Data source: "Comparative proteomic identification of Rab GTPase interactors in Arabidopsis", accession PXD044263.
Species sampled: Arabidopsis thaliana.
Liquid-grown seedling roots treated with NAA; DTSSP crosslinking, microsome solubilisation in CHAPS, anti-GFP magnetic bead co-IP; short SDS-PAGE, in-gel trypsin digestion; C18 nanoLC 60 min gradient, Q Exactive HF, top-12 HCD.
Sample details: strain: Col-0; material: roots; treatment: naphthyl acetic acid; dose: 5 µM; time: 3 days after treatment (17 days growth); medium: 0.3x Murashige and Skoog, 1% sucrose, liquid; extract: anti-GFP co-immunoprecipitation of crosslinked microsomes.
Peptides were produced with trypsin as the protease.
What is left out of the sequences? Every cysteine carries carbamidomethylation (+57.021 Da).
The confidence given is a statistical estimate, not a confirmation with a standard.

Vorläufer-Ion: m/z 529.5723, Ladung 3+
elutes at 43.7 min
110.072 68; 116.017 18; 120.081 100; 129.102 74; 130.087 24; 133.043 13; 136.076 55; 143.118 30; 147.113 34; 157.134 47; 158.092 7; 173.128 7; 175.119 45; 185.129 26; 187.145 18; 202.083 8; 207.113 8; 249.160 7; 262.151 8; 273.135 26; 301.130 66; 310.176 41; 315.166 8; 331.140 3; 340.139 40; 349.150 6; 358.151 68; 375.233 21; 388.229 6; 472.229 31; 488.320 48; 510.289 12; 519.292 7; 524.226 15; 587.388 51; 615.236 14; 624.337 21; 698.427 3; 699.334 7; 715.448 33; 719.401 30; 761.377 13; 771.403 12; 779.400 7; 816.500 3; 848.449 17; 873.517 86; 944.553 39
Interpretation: HYGPCNSFNSLYK, 0.99
Modifications: only the fixed ones; Formula: C71H99N19O21S; Calculated mass: 1585.6984 Da; Intensity explained: 52%; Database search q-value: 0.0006
Explained peaks:
mz,ion
147.11,y1
310.18,y2
510.29,y4
624.34,y5
771.40,y6
301.13,b2
358.15,b3
615.24,b5
129.10,y1-H2O
130.09,y1-NH3
340.14,b3-H2O
273.14,a2
202.08,int(NS)
315.17,int(NSL)
331.14,int(NSF-H2O)
349.15,int(NSF)
110.07,imm H
120.08,imm F
133.04,imm C(cam)
136.08,imm Y
Further peaks fit a co-eluting peptide: LAGTQVLLSR [z=2] - y1 175.12, b2 185.13, y2 262.15, y3 375.23, y4 488.32, y5 587.39, y6 715.45, y8 873.52, y9 944.55